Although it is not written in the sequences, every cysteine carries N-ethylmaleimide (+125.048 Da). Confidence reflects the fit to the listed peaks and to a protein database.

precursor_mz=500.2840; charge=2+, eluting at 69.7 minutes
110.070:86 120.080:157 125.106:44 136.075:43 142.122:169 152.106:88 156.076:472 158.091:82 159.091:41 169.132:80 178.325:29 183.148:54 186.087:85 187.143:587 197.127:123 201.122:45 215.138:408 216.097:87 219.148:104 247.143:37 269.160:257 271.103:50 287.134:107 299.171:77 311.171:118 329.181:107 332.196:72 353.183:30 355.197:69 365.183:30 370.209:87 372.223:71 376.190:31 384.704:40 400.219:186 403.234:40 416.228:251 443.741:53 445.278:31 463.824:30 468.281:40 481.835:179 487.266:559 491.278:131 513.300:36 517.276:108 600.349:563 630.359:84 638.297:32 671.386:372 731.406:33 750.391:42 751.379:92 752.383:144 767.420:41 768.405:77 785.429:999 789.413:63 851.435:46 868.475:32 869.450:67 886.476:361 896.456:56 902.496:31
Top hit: LTNALAFLH 0.99
Error: -1.5 ppm
Intensity explained: 78%
Bonds covered: 8 of 8
Order taken from the database: none
Peak identities:
110.070 86 Imm-H
120.080 157 Imm-F
125.106 44 none
136.075 43 none
142.122 169 none
152.106 88 none
156.076 472 y1
158.091 82 int. NA-CO
159.091 41 none
169.132 80 none
178.325 29 none
183.148 54 none
186.087 85 int. NA
187.143 587 a2
197.127 123 b2-H2O
201.122 45 none
215.138 408 b2
216.097 87 int. TN
219.148 104 none
247.143 37 none
269.160 257 y2
271.103 50 none
287.134 107 int. TNA
299.171 77 int. NAL
311.171 118 b3-H2O
329.181 107 b3
332.196 72 int. LAF
353.183 30 none
355.197 69 none
365.183 30 none
370.209 87 int. NALA
372.223 71 a4
376.190 31 none
384.704 40 y7-NH3^2
400.219 186 b4
403.234 40 int. ALAF
416.228 251 y3
443.741 53 y8^2
445.278 31 int. LAFL
463.824 30 none
468.281 40 none
481.835 179 none
487.266 559 y4
491.278 131 parent-H2O^2
513.300 36 b5
517.276 108 none
600.349 563 y5
630.359 84 none
638.297 32 none
671.386 372 y6
731.406 33 b7
750.391 42 none
751.379 92 none
752.383 144 none
767.420 41 none
768.405 77 y7-NH3
785.429 999 y7
789.413 63 none
851.435 46 none
868.475 32 none
869.450 67 y8-NH3
886.476 361 y8
896.456 56 none
902.496 31 none

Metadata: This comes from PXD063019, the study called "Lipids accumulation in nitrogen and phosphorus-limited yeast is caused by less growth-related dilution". The study's record names Yarrowia lipolytica and Rhodotorula toruloides. Sample conditions: strain: IFO0880; material: cells; method: label-free data-dependent acquisition, Orbitrap Fusion Lumos. The enzyme used for digestion was trypsin. Fragmentation used: HCD.